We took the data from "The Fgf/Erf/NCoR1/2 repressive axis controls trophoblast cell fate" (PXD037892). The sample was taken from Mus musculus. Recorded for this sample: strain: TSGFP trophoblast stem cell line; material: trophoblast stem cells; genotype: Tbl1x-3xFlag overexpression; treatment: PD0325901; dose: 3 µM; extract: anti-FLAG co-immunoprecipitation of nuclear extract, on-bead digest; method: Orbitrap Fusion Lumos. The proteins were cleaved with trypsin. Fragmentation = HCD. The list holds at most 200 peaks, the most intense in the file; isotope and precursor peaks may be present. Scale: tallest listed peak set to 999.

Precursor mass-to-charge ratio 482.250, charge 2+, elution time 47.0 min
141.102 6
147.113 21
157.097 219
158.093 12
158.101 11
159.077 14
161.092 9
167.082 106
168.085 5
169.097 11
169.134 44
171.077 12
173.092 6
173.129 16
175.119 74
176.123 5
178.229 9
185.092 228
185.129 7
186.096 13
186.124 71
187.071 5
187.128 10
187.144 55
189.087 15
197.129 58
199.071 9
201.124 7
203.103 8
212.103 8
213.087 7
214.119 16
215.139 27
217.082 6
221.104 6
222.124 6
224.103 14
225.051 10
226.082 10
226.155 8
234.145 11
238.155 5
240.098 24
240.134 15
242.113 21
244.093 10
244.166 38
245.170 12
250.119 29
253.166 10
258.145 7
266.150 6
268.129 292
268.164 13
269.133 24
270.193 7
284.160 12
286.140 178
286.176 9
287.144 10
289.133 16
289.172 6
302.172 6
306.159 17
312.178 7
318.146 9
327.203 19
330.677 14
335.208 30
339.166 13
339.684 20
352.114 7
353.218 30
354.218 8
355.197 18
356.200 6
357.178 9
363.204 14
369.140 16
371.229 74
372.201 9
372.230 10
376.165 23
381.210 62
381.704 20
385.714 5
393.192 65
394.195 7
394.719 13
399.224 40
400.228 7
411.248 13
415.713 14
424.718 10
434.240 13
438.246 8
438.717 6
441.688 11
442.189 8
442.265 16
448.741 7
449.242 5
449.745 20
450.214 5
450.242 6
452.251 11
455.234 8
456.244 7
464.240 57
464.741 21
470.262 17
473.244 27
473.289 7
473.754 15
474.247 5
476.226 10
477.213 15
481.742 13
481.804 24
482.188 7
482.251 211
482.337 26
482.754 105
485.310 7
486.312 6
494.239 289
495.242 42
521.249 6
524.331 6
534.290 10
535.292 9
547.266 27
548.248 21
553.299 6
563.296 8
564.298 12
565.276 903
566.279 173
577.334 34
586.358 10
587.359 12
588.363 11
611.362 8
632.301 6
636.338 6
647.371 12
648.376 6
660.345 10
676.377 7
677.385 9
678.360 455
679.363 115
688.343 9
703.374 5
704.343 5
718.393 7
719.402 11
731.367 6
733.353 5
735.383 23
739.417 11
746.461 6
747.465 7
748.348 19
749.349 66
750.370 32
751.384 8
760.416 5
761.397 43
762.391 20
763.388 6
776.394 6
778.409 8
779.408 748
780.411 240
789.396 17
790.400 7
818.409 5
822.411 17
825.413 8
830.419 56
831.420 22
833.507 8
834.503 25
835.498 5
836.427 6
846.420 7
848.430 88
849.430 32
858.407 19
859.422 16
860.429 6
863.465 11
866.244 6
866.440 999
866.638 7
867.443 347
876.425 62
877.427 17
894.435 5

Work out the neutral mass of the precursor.
962.485 Da, from (m/z − 1.00728) × 2.

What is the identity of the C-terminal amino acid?
Arginine [R].

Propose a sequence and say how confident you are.
PSTIATSMR
Estimated confidence: 99%

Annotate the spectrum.
- 866.440: y8
- 565.276: y5
- 779.408: y7
- 678.360: y6
- 867.443: y8 M+1
- 268.129: b3-H2O
- 494.239: y4
- 780.411: y7 M+1
- 185.092: b2
- 157.097: a2
- 482.251: parent^2
- 286.140: b3
- 566.279: y5 M+1
- 679.363: y6 M+1
- 167.082: b2-H2O
- 482.754: parent^2 M+1
- 848.430: y8-H2O
- 371.229: a4
- 175.119: y1
- 393.192: y3
- 381.210: b4-H2O
- 197.129: TI-H2O internal
- 187.144: TI-CO internal
- 761.397: y7-H2O
- 495.242: y4 M+1
- 399.224: b4
- 849.430: y8-H2O M+1
- 547.266: y5-H2O
- 473.244: parent-H2O^2
- 215.139: TI internal
- 269.133: b3-H2O M+1
- 376.165: y3-NH3
- 548.248: y5-NH3
- 339.684: y6^2
- 306.159: y2
- 470.262: b5
- 289.133: y2-NH3
- 442.265: a5
- 189.087: ST internal
- 477.213: y4-NH3
- 330.677: y6-H2O^2
- 186.096: b2 M+1
- 268.164: TIA-H2O internal
- 284.160: STI-H2O internal
- 158.093: y1-NH3
- 171.077: ST-H2O internal
- 452.251: b5-H2O
- 158.101: a2 M+1
- 287.144: b3 M+1
- 372.230: a4 M+1
- 476.226: y4-H2O
- 424.718: y8-H2O^2
- 660.345: y6-H2O
- 286.176: TIA internal
- 161.092: ST-CO internal
- 394.195: y3 M+1
- 400.228: b4 M+1
- 258.145: a3
- 185.129: IA internal
- 553.299: b6-H2O
- 302.172: STI internal
- 173.092: AT internal
- 168.085: b2-H2O M+1
- 176.123: y1 M+1

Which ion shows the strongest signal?
m/z 866.440 is due to y8, that is, the last 8 residues (STIATSMR), charge 1+.